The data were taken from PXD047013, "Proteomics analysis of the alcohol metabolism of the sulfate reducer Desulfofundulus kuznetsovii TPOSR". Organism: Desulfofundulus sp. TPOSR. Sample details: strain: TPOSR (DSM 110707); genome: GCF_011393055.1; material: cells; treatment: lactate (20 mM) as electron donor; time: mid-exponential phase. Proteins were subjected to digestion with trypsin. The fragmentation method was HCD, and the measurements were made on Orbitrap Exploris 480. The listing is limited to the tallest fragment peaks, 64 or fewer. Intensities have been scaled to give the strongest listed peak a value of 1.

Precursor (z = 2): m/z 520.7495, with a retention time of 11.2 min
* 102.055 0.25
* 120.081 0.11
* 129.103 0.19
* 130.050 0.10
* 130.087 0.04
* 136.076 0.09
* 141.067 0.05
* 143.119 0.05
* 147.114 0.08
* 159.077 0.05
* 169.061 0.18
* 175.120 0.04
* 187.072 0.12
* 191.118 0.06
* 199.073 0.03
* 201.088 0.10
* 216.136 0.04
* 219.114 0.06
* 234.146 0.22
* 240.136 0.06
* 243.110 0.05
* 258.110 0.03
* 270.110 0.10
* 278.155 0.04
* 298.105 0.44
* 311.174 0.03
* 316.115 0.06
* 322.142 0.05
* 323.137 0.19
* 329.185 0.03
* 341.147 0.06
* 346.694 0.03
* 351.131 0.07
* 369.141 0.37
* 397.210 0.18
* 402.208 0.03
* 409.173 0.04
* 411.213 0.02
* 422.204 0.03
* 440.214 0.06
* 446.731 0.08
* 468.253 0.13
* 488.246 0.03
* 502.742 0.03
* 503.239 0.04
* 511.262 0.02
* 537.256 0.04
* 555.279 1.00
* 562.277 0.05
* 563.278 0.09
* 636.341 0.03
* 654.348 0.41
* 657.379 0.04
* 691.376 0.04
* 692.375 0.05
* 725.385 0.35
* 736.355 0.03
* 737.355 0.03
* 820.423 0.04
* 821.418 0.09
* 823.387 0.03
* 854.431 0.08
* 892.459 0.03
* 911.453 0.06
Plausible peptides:
#1 EGEAVSAYSK	99%
Molecular formula: C44H69N11O18
Theoretical neutral mass: 1039.4822 Da
Precursor mass error: +2.2 ppm
Matched intensity: 68%
Bonds covered: 8 of 9
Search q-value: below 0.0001
From protein: CRISPR-associated protein TM1802 (Cas_TM1802) (SAMN02745219_03415, A0A1M6MEN3)
Annotated peaks: y5 555.28, b3-H2O 298.11, y6 654.35, b4-H2O 369.14, y7 725.39, a1 102.06, y2 234.15, y1-H2O 129.10, b2-H2O 169.06, y3 397.21, b2 187.07, EA internal 201.09, Y immonium 136.08, y1 147.11, y8 854.43, b3 316.12, y9 911.45, a2 159.08, SAY internal 322.14, SAYS internal 409.17, y2-H2O 216.14, y1-NH3 130.09, GEA internal 258.11, y6-H2O 636.34, AVSA internal 329.19